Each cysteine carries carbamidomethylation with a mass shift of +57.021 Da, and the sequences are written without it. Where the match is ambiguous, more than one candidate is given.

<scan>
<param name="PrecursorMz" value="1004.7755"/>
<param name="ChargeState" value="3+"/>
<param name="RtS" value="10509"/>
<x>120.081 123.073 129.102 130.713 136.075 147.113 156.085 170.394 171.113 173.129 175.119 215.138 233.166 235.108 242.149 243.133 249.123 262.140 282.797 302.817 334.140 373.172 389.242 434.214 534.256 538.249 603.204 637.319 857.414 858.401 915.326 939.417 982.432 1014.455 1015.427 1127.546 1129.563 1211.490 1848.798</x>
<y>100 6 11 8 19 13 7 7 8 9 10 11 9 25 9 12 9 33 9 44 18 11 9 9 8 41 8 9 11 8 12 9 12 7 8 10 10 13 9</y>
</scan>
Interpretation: TSGCSGMAYVLEFADVINDEDTVFEDK, probability 90%
PTMs: only the fixed ones; Formula: C129H194N30O49S2; Mass error: -0.2 ppm; Intensity explained: 59%; Backbone bonds with an ion: 7 of 26; Protein match: Iron-binding protein IscA (iscA, B4EZU6); Species: Proteus mirabilis; Precursor neutral mass: 3011.305 Da; Residues the ladder does not order: T1-Y9, V10-I17, N18-D19, E20-T22, F24-E25
Matched peaks: imm F at 120.081, y1-18 at 129.102, imm Y at 136.075, y1 at 147.113, int LE-28 at 215.138, int AY at 235.108, int LE at 243.133, y2 at 262.140, int FAD at 334.140, y3-18 at 373.172, y4 at 538.249, y5 at 637.319, b9 at 915.326, y8 at 982.432, y10 at 1211.490

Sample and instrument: The study covers Candida albicans and Proteus mirabilis HI4320. Sample conditions: strain: HI4320; medium: KBM cell culture medium; treatment: none (unconditioned medium); time: 5 h. The proteins had been digested by trypsin. MS used: Q Exactive HF.